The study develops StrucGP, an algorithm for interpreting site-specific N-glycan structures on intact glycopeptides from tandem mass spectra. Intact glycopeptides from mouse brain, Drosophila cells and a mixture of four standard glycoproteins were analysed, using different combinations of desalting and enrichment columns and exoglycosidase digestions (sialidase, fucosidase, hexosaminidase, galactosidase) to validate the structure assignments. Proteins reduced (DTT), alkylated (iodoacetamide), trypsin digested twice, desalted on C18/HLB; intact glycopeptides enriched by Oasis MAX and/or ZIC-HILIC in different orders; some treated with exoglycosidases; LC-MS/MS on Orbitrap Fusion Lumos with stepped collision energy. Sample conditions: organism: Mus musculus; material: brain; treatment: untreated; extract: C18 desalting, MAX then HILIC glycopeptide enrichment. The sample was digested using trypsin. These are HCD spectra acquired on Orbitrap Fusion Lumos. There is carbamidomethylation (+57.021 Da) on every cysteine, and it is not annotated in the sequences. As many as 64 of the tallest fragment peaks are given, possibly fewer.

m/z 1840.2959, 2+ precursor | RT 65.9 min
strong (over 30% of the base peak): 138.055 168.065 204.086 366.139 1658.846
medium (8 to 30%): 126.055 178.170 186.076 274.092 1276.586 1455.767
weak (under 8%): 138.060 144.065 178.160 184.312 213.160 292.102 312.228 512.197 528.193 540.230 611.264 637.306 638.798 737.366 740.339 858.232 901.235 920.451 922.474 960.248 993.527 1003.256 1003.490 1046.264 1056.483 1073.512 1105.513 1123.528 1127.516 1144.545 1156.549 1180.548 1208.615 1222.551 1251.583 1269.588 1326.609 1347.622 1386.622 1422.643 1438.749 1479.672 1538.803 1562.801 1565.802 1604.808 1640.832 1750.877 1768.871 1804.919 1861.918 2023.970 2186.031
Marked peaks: 204.086 = oxonium HexNAc, 138.055 = oxonium HexNAc fragment, 168.065 = oxonium HexNAc-2H2O, 366.139 = oxonium HexHexNAc, 1658.846 = Y1, 186.076 = oxonium HexNAc-H2O, 1455.767 = Y0, 274.092 = oxonium NeuAc-H2O, 1056.483 = y10-NH3, 1073.512 = y10, 144.065 = oxonium HexNAc fragment, 1804.919 = Y1+Fuc, 528.193 = oxonium Hex2HexNAc, 1861.918 = Y2, 512.197 = oxonium HexHexNAcFuc, 312.228 = b3, 213.160 = b2, 292.102 = oxonium NeuAc, 1144.545 = y11, 993.527 = b10, 611.264 = int PPSEEA, 1127.516 = y11-NH3, 1208.615 = b12, 2023.970 = Y3, 2186.031 = Y4, 922.474 = b9, 540.230 = int PPSEE
Sequences that fit: {"VLVAPPSEEAN(+2221.79)TTK picked at isotope +2": 0.90}
Theoretical neutral mass: 3676.5494 Da
Explained intensity: 79%
Bonds covered: 6 of 13
Source protein: Excitatory amino acid transporter 2 (Slc1a2, P43006)
Protein's organism: Mus musculus
Residues the ladder does not order: V1-L2, P5-E9, N11-T12, T13-K14